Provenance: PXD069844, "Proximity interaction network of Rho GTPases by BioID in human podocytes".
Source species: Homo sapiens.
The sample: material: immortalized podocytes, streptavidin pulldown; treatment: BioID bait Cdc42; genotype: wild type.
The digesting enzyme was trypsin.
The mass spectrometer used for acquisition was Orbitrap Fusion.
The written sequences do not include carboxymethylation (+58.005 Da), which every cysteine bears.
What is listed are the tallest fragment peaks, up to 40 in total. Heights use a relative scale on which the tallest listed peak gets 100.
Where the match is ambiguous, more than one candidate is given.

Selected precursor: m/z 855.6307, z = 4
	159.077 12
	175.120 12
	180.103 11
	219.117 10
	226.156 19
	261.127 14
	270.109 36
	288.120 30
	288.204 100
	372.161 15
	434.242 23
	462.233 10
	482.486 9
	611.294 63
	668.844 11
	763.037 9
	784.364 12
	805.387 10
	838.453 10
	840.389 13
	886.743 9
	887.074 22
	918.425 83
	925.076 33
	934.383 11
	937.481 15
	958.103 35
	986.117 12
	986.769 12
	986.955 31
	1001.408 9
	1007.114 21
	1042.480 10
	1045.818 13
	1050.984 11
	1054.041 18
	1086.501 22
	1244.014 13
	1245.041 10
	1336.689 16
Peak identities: {"b2": 159.077, "y1": 175.120, "int. IM[+15.9949]": 261.127, "b3-H2O": 270.109, "b3": 288.120, "y2": 288.204, "y9(2+)": 611.294, "y20(3+)": 805.387, "y22(3+)": 886.743, "y22(3+) iso1": 887.074, "y15(2+)": 918.425, "y23(3+)": 925.076, "y7-H2O": 934.383, "y24(3+)": 958.103, "y16(2+)": 986.955, "y25(3+)": 1007.114, "b19(2+)": 1042.480, "y17(2+)": 1050.984, "y18(2+)": 1086.501}
Ranked matches:
- ASEIM[+15.9949]VDDEELAQHPATTEDIRVCCQDIR (99%)
Molecular formula: C138H223N39O56S3
Monoisotopic mass: 3418.4963 Da
Intensity explained: 68%
Bond coverage: 15 of 28
Species: Homo sapiens
Neutral mass: 3418.494 Da
Residues whose order the peaks leave open: A1-S2, D8-E9, E10-L11, P15-E19, I21-D27